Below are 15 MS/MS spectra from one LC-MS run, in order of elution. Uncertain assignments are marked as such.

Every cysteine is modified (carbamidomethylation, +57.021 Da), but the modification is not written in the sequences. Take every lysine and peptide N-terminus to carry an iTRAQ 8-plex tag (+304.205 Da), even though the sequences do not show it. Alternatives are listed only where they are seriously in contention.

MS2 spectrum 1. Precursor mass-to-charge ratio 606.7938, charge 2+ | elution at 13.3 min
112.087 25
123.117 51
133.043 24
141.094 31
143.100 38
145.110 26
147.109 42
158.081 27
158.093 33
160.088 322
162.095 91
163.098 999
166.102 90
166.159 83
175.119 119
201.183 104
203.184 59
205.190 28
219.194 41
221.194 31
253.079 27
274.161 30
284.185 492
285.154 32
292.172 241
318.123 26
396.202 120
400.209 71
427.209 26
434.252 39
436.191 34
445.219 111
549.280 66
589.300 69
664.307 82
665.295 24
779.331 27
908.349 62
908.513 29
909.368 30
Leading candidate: EDVETCR
Estimated confidence: 0.50
What each peak is:
112.087 25 imm R-NH3
123.117 51 unknown
133.043 24 imm C(cam)
141.094 31 unknown
143.100 38 unknown
145.110 26 unknown
147.109 42 unknown
158.081 27 unknown
158.093 33 y1-NH3
160.088 322 unknown
162.095 91 unknown
163.098 999 unknown
166.102 90 unknown
166.159 83 unknown
175.119 119 y1
201.183 104 unknown
203.184 59 unknown
205.190 28 unknown
219.194 41 unknown
221.194 31 unknown
253.079 27 unknown
274.161 30 unknown
284.185 492 unknown
285.154 32 unknown
292.172 241 unknown
318.123 26 y2-NH3
396.202 120 unknown
400.209 71 unknown
427.209 26 unknown
434.252 39 b1
436.191 34 y3
445.219 111 unknown
549.280 66 b2
589.300 69 unknown
664.307 82 y5
665.295 24 unknown
779.331 27 y6
908.349 62 unknown
908.513 29 unknown
909.368 30 unknown

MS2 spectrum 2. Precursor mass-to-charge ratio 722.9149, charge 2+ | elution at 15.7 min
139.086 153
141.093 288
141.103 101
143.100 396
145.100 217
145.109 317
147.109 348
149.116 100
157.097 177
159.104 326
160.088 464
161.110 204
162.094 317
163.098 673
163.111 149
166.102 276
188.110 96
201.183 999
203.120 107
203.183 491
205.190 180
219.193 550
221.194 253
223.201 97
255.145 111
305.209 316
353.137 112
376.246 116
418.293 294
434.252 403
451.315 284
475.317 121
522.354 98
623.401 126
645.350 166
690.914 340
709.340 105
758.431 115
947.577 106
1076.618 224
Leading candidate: EM[Oxidation]GAITAK
Estimated confidence: 0.85
Bond coverage: 5 of 7
Stretches of unproven order: M2-A4
What each peak is:
139.086 153 unknown
141.093 288 unknown
141.103 101 unknown
143.100 396 unknown
145.100 217 unknown
145.109 317 unknown
147.109 348 unknown
149.116 100 unknown
157.097 177 unknown
159.104 326 unknown
160.088 464 unknown
161.110 204 unknown
162.094 317 unknown
163.098 673 unknown
163.111 149 unknown
166.102 276 unknown
188.110 96 unknown
201.183 999 unknown
203.120 107 unknown
203.183 491 unknown
205.190 180 unknown
219.193 550 unknown
221.194 253 unknown
223.201 97 unknown
255.145 111 unknown
305.209 316 cleaved tag
353.137 112 unknown
376.246 116 unknown
418.293 294 unknown
434.252 403 b1
451.315 284 y1
475.317 121 unknown
522.354 98 y2
623.401 126 y3
645.350 166 b4-CH4SO
690.914 340 parent-CH4SO^2
709.340 105 b4
758.431 115 b5-CH4SO
947.577 106 y7-CH4SO
1076.618 224 unknown

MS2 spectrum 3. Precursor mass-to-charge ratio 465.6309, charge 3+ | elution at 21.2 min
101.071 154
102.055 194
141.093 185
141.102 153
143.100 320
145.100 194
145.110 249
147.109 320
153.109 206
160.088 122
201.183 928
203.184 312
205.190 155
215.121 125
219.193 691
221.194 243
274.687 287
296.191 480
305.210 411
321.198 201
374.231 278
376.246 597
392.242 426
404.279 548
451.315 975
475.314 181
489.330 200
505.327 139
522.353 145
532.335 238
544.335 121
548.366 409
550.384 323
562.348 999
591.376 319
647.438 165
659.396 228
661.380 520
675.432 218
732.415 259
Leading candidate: ALTSAVPK
Estimated confidence: 0.65
What each peak is:
101.071 154 unknown
102.055 194 unknown
141.093 185 unknown
141.102 153 unknown
143.100 320 unknown
145.100 194 unknown
145.110 249 unknown
147.109 320 unknown
153.109 206 unknown
160.088 122 unknown
201.183 928 unknown
203.184 312 unknown
205.190 155 unknown
215.121 125 unknown
219.193 691 unknown
221.194 243 unknown
274.687 287 y2^2
296.191 480 unknown
305.210 411 cleaved tag
321.198 201 unknown
374.231 278 unknown
376.246 597 b1
392.242 426 unknown
404.279 548 unknown
451.315 975 y1
475.314 181 unknown
489.330 200 b2
505.327 139 unknown
522.353 145 unknown
532.335 238 unknown
544.335 121 unknown
548.366 409 y2
550.384 323 unknown
562.348 999 unknown
591.376 319 unknown
647.438 165 y3
659.396 228 b4-H2O
661.380 520 unknown
675.432 218 unknown
732.415 259 unknown

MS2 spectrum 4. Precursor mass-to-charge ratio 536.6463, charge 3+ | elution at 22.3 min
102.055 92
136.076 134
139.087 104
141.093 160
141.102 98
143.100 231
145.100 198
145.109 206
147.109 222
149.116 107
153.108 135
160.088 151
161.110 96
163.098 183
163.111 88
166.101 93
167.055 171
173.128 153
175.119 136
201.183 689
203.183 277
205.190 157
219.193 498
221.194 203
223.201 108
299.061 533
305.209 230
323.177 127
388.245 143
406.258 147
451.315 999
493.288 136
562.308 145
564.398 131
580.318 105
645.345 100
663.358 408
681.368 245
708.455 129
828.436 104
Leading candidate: unassigned

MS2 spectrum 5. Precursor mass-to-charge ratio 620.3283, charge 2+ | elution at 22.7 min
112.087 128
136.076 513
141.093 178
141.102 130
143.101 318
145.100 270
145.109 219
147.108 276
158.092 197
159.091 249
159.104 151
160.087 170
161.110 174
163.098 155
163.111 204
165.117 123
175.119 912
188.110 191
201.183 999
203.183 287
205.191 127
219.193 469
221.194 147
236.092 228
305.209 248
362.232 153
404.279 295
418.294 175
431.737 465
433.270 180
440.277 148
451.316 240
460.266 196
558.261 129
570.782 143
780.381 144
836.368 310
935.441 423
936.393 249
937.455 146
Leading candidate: VSCEWVR
Estimated confidence: 0.30
What each peak is:
112.087 128 imm R-NH3
136.076 513 unknown
141.093 178 unknown
141.102 130 unknown
143.101 318 unknown
145.100 270 unknown
145.109 219 unknown
147.108 276 unknown
158.092 197 y1-NH3
159.091 249 imm W
159.104 151 unknown
160.087 170 unknown
161.110 174 unknown
163.098 155 unknown
163.111 204 unknown
165.117 123 unknown
175.119 912 y1
188.110 191 unknown
201.183 999 unknown
203.183 287 unknown
205.191 127 unknown
219.193 469 unknown
221.194 147 unknown
236.092 228 unknown
305.209 248 cleaved tag
362.232 153 unknown
404.279 295 b1
418.294 175 unknown
431.737 465 unknown
433.270 180 unknown
440.277 148 unknown
451.316 240 unknown
460.266 196 y3
558.261 129 unknown
570.782 143 unknown
780.381 144 b4
836.368 310 y6
935.441 423 unknown
936.393 249 unknown
937.455 146 unknown

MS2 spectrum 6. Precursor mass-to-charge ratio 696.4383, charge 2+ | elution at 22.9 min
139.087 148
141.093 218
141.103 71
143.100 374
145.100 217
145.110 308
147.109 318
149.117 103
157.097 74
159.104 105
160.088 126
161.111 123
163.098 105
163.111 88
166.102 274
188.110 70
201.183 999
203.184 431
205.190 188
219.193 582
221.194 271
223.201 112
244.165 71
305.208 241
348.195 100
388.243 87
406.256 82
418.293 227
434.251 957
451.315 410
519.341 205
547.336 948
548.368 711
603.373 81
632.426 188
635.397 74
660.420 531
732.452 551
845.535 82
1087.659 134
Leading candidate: ELIPSPK
Estimated confidence: 0.90
Bond coverage: 6 of 6
Stretches of unproven order: none
What each peak is:
139.087 148 unknown
141.093 218 unknown
141.103 71 unknown
143.100 374 unknown
145.100 217 unknown
145.110 308 unknown
147.109 318 unknown
149.117 103 unknown
157.097 74 unknown
159.104 105 unknown
160.088 126 unknown
161.111 123 unknown
163.098 105 unknown
163.111 88 unknown
166.102 274 unknown
188.110 70 unknown
201.183 999 unknown
203.184 431 unknown
205.190 188 unknown
219.193 582 unknown
221.194 271 unknown
223.201 112 unknown
244.165 71 unknown
305.208 241 cleaved tag
348.195 100 unknown
388.243 87 unknown
406.256 82 a1
418.293 227 unknown
434.251 957 b1
451.315 410 y1
519.341 205 a2
547.336 948 b2
548.368 711 y2
603.373 81 unknown
632.426 188 a3
635.397 74 y3
660.420 531 b3
732.452 551 y4
845.535 82 y5
1087.659 134 unknown

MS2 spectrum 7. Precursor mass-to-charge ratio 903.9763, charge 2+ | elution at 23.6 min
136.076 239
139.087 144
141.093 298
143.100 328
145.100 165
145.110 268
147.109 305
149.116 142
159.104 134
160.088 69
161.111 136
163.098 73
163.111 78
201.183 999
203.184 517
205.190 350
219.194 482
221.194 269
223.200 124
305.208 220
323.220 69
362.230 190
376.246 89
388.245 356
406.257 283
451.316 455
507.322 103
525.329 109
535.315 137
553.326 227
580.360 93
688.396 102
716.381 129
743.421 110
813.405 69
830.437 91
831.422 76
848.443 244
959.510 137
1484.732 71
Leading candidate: TFYNSFYEK
Estimated confidence: 0.95
Bond coverage: 7 of 8
Stretches of unproven order: S5-F6
What each peak is:
136.076 239 imm Y
139.087 144 unknown
141.093 298 unknown
143.100 328 unknown
145.100 165 unknown
145.110 268 unknown
147.109 305 unknown
149.116 142 unknown
159.104 134 unknown
160.088 69 unknown
161.111 136 unknown
163.098 73 unknown
163.111 78 unknown
201.183 999 unknown
203.184 517 unknown
205.190 350 unknown
219.194 482 unknown
221.194 269 unknown
223.200 124 unknown
305.208 220 cleaved tag
323.220 69 unknown
362.230 190 unknown
376.246 89 unknown
388.245 356 unknown
406.257 283 b1
451.316 455 y1
507.322 103 unknown
525.329 109 a2
535.315 137 b2-H2O
553.326 227 b2
580.360 93 y2
688.396 102 a3
716.381 129 b3
743.421 110 y3
813.405 69 b4-NH3
830.437 91 b4
831.422 76 unknown
848.443 244 unknown
959.510 137 y5-H2O
1484.732 71 unknown

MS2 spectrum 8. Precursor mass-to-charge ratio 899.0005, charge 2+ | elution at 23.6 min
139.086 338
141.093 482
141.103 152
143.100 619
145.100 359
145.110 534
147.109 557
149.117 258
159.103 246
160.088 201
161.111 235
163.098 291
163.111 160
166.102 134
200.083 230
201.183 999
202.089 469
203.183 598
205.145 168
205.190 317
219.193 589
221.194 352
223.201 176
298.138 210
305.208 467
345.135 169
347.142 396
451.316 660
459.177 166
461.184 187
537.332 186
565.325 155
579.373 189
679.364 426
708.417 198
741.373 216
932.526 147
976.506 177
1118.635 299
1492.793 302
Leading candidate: PYNPAEIEQK
Estimated confidence: 0.90
Bond coverage: 6 of 9
Stretches of unproven order: P1-Y2, P4-E6
What each peak is:
139.086 338 unknown
141.093 482 unknown
141.103 152 unknown
143.100 619 unknown
145.100 359 unknown
145.110 534 unknown
147.109 557 unknown
149.117 258 unknown
159.103 246 unknown
160.088 201 unknown
161.111 235 unknown
163.098 291 unknown
163.111 160 unknown
166.102 134 unknown
200.083 230 unknown
201.183 999 unknown
202.089 469 unknown
203.183 598 unknown
205.145 168 unknown
205.190 317 unknown
219.193 589 unknown
221.194 352 unknown
223.201 176 unknown
298.138 210 unknown
305.208 467 cleaved tag
345.135 169 unknown
347.142 396 unknown
451.316 660 y1
459.177 166 unknown
461.184 187 unknown
537.332 186 a2
565.325 155 b2
579.373 189 y2
679.364 426 b3
708.417 198 y3
741.373 216 unknown
932.526 147 y5-H2O
976.506 177 b6
1118.635 299 y7
1492.793 302 unknown

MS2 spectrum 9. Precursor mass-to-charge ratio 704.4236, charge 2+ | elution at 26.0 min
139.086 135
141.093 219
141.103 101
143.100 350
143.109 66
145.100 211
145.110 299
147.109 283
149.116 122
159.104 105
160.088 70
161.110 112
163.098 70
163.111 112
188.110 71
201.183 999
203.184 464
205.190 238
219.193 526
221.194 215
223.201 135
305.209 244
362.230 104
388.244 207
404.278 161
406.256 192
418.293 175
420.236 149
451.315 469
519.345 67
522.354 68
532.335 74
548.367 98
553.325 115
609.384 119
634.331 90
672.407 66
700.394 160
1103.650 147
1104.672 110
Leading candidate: TFFVGTK
Estimated confidence: 0.30
What each peak is:
139.086 135 unknown
141.093 219 unknown
141.103 101 unknown
143.100 350 unknown
143.109 66 unknown
145.100 211 unknown
145.110 299 unknown
147.109 283 unknown
149.116 122 unknown
159.104 105 unknown
160.088 70 unknown
161.110 112 unknown
163.098 70 unknown
163.111 112 unknown
188.110 71 unknown
201.183 999 unknown
203.184 464 unknown
205.190 238 unknown
219.193 526 unknown
221.194 215 unknown
223.201 135 unknown
305.209 244 cleaved tag
362.230 104 unknown
388.244 207 unknown
404.278 161 unknown
406.256 192 b1
418.293 175 unknown
420.236 149 unknown
451.315 469 y1
519.345 67 unknown
522.354 68 unknown
532.335 74 unknown
548.367 98 unknown
553.325 115 b2
609.384 119 y3
634.331 90 unknown
672.407 66 unknown
700.394 160 b3
1103.650 147 unknown
1104.672 110 unknown

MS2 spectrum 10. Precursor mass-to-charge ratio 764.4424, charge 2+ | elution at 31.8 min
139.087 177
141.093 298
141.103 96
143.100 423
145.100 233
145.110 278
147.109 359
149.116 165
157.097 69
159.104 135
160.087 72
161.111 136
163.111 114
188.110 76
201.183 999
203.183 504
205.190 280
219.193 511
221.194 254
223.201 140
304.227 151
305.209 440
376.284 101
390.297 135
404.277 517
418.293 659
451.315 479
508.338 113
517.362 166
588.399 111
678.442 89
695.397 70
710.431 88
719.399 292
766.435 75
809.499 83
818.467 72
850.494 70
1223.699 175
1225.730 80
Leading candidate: LWDVTTGK
Estimated confidence: 0.65
What each peak is:
139.087 177 unknown
141.093 298 unknown
141.103 96 unknown
143.100 423 unknown
145.100 233 unknown
145.110 278 unknown
147.109 359 unknown
149.116 165 unknown
157.097 69 unknown
159.104 135 unknown
160.087 72 unknown
161.111 136 unknown
163.111 114 unknown
188.110 76 unknown
201.183 999 unknown
203.183 504 unknown
205.190 280 unknown
219.193 511 unknown
221.194 254 unknown
223.201 140 unknown
304.227 151 unknown
305.209 440 cleaved tag
376.284 101 unknown
390.297 135 a1
404.277 517 unknown
418.293 659 b1
451.315 479 y1
508.338 113 y2
517.362 166 unknown
588.399 111 unknown
678.442 89 unknown
695.397 70 unknown
710.431 88 y4
719.399 292 b3
766.435 75 unknown
809.499 83 y5
818.467 72 b4
850.494 70 unknown
1223.699 175 unknown
1225.730 80 unknown

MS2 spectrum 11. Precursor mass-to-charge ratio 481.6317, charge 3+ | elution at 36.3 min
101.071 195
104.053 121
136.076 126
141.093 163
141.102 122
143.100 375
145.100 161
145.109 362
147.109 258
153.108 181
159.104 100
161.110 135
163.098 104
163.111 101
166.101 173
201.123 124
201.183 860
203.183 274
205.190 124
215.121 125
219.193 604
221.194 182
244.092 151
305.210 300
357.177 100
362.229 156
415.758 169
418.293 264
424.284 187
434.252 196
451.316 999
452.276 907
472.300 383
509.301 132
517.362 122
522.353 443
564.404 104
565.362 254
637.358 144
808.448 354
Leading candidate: no reliable match

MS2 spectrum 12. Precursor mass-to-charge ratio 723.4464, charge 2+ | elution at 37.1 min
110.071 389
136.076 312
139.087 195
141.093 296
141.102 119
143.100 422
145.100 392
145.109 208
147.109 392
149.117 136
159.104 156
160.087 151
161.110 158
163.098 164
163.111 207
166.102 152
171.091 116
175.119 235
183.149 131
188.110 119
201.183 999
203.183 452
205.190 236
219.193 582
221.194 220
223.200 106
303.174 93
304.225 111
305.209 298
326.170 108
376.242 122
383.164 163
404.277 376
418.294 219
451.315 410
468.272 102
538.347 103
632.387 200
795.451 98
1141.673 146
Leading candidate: VLDYLSK
Estimated confidence: 0.80
What each peak is:
110.071 389 unknown
136.076 312 imm Y
139.087 195 unknown
141.093 296 unknown
141.102 119 unknown
143.100 422 unknown
145.100 392 unknown
145.109 208 unknown
147.109 392 unknown
149.117 136 unknown
159.104 156 unknown
160.087 151 unknown
161.110 158 unknown
163.098 164 unknown
163.111 207 unknown
166.102 152 unknown
171.091 116 unknown
175.119 235 unknown
183.149 131 unknown
188.110 119 unknown
201.183 999 unknown
203.183 452 unknown
205.190 236 unknown
219.193 582 unknown
221.194 220 unknown
223.200 106 unknown
303.174 93 unknown
304.225 111 unknown
305.209 298 cleaved tag
326.170 108 unknown
376.242 122 unknown
383.164 163 unknown
404.277 376 b1
418.294 219 unknown
451.315 410 y1
468.272 102 unknown
538.347 103 y2
632.387 200 b3
795.451 98 b4
1141.673 146 unknown

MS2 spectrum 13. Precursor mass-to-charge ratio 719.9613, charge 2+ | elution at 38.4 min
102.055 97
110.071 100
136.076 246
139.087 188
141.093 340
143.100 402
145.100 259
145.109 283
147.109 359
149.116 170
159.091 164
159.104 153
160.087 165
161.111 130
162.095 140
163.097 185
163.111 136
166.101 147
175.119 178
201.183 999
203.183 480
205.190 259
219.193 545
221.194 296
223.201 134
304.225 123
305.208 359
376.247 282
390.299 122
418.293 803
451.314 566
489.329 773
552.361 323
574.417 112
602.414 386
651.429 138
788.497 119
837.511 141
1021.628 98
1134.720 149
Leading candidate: LAIWVTK
Estimated confidence: 0.90
Bond coverage: 6 of 6
Stretches of unproven order: none
What each peak is:
102.055 97 unknown
110.071 100 unknown
136.076 246 unknown
139.087 188 unknown
141.093 340 unknown
143.100 402 unknown
145.100 259 unknown
145.109 283 unknown
147.109 359 unknown
149.116 170 unknown
159.091 164 imm W
159.104 153 unknown
160.087 165 unknown
161.111 130 unknown
162.095 140 unknown
163.097 185 unknown
163.111 136 unknown
166.101 147 unknown
175.119 178 unknown
201.183 999 unknown
203.183 480 unknown
205.190 259 unknown
219.193 545 unknown
221.194 296 unknown
223.201 134 unknown
304.225 123 unknown
305.208 359 cleaved tag
376.247 282 unknown
390.299 122 a1
418.293 803 b1
451.314 566 y1
489.329 773 b2
552.361 323 y2
574.417 112 a3
602.414 386 b3
651.429 138 y3
788.497 119 b4
837.511 141 y4
1021.628 98 y6
1134.720 149 unknown

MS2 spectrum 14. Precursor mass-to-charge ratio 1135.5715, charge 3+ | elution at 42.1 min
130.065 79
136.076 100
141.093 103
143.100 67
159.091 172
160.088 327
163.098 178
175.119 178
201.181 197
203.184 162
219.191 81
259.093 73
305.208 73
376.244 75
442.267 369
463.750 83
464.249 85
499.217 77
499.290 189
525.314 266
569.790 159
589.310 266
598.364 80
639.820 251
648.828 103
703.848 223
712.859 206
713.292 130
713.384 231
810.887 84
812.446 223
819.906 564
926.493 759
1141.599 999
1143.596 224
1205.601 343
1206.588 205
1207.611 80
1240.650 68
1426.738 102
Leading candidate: HGVDVNPDGTQVDYIWVPGSFEVPM[Oxidation]VAR
Estimated confidence: 0.90
Bond coverage: 13 of 27
Stretches of unproven order: P7-D8, G9-T10, V12-D13, Y14-V17, P18-V23, P24-A27
What each peak is:
130.065 79 unknown
136.076 100 imm Y
141.093 103 unknown
143.100 67 unknown
159.091 172 imm W
160.088 327 unknown
163.098 178 unknown
175.119 178 y1
201.181 197 unknown
203.184 162 unknown
219.191 81 unknown
259.093 73 unknown
305.208 73 unknown
376.244 75 unknown
442.267 369 b1
463.750 83 b6^2
464.249 85 b6^2 M+1
499.217 77 unknown
499.290 189 b2
525.314 266 y5-CH4SO
569.790 159 b8^2
589.310 266 y5
598.364 80 b3
639.820 251 b10-H2O^2
648.828 103 b10^2
703.848 223 b11-H2O^2
712.859 206 b11^2
713.292 130 unknown
713.384 231 b4
810.887 84 b13-H2O^2
812.446 223 b5
819.906 564 b13^2
926.493 759 b6
1141.599 999 y11-CH4SO
1143.596 224 unknown
1205.601 343 y11
1206.588 205 unknown
1207.611 80 unknown
1240.650 68 unknown
1426.738 102 y13-CH4SO

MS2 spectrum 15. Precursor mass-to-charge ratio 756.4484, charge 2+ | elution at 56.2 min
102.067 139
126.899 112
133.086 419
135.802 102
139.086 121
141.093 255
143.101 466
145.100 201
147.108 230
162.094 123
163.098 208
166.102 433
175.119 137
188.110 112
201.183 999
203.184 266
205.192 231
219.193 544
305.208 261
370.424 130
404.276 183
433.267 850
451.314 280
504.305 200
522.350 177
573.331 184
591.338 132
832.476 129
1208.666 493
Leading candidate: unidentified

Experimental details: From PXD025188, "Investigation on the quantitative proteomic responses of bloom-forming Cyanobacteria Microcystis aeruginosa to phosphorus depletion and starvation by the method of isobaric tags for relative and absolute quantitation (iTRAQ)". Sample species: Microcystis aeruginosa. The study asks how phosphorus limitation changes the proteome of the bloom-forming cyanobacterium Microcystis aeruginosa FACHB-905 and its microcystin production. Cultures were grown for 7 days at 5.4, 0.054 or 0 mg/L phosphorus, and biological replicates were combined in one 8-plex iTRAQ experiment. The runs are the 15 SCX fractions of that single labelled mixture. The sample: strain: FACHB-905; material: cells; medium: BG-11 with varied phosphorus; time: 7 days; mixed conditions: phosphorus 5.4 mg/L (2 replicates), 0.054 mg/L (3 replicates), 0 mg/L (3 replicates); fraction: SCX fraction 7. The peptides result from digestion with trypsin. Peptides were fragmented with HCD and the spectra were recorded on Q Exactive HF.